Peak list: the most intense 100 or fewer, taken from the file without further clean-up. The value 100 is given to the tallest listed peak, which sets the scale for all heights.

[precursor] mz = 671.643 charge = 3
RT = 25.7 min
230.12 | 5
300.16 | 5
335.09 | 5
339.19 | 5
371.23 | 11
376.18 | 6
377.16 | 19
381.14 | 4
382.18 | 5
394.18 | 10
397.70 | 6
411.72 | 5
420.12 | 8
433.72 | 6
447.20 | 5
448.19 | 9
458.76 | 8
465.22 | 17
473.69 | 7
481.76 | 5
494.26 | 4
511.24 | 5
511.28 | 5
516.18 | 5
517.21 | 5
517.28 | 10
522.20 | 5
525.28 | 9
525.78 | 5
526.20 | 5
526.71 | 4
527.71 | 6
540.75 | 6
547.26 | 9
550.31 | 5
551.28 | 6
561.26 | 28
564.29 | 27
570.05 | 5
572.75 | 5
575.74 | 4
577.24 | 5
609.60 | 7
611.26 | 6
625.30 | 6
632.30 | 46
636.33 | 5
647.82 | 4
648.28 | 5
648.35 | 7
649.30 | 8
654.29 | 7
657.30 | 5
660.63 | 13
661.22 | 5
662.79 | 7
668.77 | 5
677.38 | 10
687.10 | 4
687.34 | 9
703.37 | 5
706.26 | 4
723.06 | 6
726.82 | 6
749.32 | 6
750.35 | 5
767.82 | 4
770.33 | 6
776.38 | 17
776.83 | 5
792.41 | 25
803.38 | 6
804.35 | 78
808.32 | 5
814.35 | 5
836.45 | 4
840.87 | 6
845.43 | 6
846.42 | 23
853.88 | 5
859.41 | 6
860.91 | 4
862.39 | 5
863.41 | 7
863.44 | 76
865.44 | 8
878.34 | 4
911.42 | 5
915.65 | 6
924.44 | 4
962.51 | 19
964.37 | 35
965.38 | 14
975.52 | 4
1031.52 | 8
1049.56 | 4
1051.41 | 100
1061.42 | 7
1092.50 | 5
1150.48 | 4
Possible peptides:
1. QHQAVLDAVSC(cam)GDAEGAER | 99%
Formula: C80H129N27O32S
Monoisotopic mass: 2011.9018 Da
Share of listed intensity explained: 60%
Bond coverage: 11 of 18
Fragment annotation:
* 300.16 = int LDA
* 339.19 = b6^2
* 377.16 = b3-NH3
* 394.18 = b3
* 447.20 = b4-H2O
* 448.19 = b4-NH3
* 465.22 = b4
* 473.69 = y9-H2O^2
* 481.76 = b9^2
* 517.21 = y10-H2O^2
* 525.28 = b10^2
* 525.78 = b10^2 M+1
* 526.20 = y10^2
* 547.26 = b5-NH3
* 561.26 = y5
* 564.29 = b5
* 575.74 = y11^2
* 611.26 = y12^2
* 632.30 = y6
* 668.77 = y13^2
* 677.38 = b6
* 726.82 = b14^2
* 792.41 = b7
* 804.35 = y8
* 845.43 = b8-H2O
* 846.42 = b8-NH3
* 863.44 = b8
* 962.51 = b9
* 964.37 = y9
* 1031.52 = b10-H2O
* 1051.41 = y10
* 1150.48 = y11

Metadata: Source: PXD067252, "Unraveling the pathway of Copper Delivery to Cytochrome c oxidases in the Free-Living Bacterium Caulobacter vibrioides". Sample species: Caulobacter vibrioides NA1000. Recorded for this sample: strain: NA1000; material: whole cells. The peptides come from proteins digested with trypsin. The data come from timsTOF Pro.